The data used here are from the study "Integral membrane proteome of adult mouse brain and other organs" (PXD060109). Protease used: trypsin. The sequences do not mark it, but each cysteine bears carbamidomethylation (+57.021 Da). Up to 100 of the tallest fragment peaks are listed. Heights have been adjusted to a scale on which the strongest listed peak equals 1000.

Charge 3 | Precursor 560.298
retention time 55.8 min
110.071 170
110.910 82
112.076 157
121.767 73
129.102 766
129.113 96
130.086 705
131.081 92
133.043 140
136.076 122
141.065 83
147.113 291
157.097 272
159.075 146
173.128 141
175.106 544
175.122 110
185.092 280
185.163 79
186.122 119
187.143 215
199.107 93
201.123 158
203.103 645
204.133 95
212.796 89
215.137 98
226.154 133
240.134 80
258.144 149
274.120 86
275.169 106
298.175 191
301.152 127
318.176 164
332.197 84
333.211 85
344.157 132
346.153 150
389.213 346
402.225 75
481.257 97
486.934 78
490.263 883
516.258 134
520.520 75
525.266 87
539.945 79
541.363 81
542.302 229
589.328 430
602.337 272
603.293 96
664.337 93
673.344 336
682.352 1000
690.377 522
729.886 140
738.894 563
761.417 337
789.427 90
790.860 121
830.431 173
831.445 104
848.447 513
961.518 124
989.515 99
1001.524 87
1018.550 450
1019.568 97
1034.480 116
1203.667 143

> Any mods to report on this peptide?
Modifications to report: none.

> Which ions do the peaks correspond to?
147.11 = y1 +K; 275.17 = y2 +Q; 332.20 = y3 +G; 389.21 = y4 +G; 490.26 = y5 +T; 589.33 = y6 +V; 690.38 = y7 +T; 761.42 = y8 +A; 848.45 = y9 +S; 961.52 = y10 +L; 1018.55 = y11 +G; 1203.67 = y13 +GK; 602.34 = y13++; 682.35 = y14++ +C; 738.89 = y15++ +I; 789.43 = y16++ +T; 203.10 = b2 +TT; 831.45 = b8; 989.52 = b10 +SA; 129.10 = y1-H2O; 130.09 = y1-NH3; 258.14 = y2-NH3; 673.34 = y7-NH3; 830.43 = y9-H2O; 1001.52 = y11-NH3; 729.89 = y15-H2O++; 185.09 = b2-H2O; 298.18 = b3-H2O; 175.11 = a2; 131.08 = SA-CO internal; 141.07 = SA-H2O internal; 159.08 = SA internal; 173.13 = LS-CO internal; 186.12 = GK internal; 187.14 = TI-CO internal; 201.12 = LS internal; 215.14 = TI internal; 274.12 = IC internal; 344.16 = TGGQ internal; 346.15 = CGK internal; 133.04 = Imm-C(cam)

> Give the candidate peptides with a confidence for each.
TTICGKGLSATVTGGQK
Confidence: near certain

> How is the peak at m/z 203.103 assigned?
The identity of the m/z 203.103 peak is b2: the first 2 residues (TT), charge 1+.

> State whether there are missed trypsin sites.
1 missed, following K6.

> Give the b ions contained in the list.
b2, b8 and b10.

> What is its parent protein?
Myelin proteolipid protein (Plp1, P60202), residues 106 to 122.